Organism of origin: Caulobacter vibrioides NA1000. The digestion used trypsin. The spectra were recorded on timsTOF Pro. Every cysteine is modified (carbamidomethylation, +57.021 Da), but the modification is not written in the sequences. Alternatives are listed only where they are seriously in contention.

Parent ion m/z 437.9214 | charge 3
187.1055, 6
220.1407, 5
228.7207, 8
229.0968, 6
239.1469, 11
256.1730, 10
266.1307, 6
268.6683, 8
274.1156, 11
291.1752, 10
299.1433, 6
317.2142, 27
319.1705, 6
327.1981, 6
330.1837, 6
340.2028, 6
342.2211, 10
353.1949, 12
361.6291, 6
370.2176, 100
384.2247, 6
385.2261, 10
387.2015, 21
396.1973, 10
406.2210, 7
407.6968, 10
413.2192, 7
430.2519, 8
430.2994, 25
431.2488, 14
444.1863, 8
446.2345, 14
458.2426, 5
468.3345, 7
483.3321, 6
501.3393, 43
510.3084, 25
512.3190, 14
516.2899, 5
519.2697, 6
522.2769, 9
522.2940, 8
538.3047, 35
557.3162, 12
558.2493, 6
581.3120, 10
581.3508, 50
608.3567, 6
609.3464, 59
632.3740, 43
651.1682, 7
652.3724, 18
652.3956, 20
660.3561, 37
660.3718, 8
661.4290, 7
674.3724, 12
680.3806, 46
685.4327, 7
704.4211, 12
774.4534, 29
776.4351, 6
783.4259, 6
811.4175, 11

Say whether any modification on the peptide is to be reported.
No reportable modification.

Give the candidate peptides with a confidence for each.
VRNPAAAMALIGK (confidence 0.99)

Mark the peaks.
mz,ion
317.2142,y3
430.2994,y4
501.3393,y5
632.3740,y6
774.4534,y8
256.1730,b2
370.2176,b3
538.3047,b5
609.3464,b6
680.3806,b7
811.4175,b8
406.2210,b8^2+
187.1055,y2-NH3
239.1469,b2-NH3
353.1949,b3-NH3
342.2211,a3
510.3084,a5
581.3508,a6
783.4259,a8
387.2015,internal-AMAL

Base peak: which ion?
The identity of the m/z 370.2176 peak is b3: the first 3 residues (VRN), charge 1+.

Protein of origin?
DUF72 domain-containing protein (CCNA_03207, A0A0H3CBQ6), residues 260 to 272.

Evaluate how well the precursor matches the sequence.
From the calculated m/z, 437.9237, an error of -5.3 ppm follows.

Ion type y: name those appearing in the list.
y3, y4, y5, y6 and y8.